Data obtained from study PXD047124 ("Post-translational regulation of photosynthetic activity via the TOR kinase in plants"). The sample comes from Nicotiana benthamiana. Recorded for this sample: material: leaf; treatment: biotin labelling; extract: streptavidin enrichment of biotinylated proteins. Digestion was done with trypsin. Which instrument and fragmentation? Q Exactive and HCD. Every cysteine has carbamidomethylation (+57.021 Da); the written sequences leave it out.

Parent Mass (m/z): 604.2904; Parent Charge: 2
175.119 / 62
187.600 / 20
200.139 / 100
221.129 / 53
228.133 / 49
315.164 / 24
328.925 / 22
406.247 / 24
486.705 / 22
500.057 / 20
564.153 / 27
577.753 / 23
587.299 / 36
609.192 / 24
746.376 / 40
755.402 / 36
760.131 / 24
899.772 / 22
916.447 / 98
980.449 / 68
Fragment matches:
175.119: y1
200.139: a2
228.133: b2
315.164: b3
746.376: y7
916.447: y9-CH4SO
980.449: y9
Proposed sequence: NLSM[+15.9949]GQIDASR
Match confidence: 0.90
Mods: oxidation on M4
Chemical formula: C47H82N16O19S
Theoretical neutral mass: 1206.5663 Da
Precursor mass error: -0.0 ppm
Bond coverage: 4 of 10
Stretches of unproven order: N1-L2, G5-S10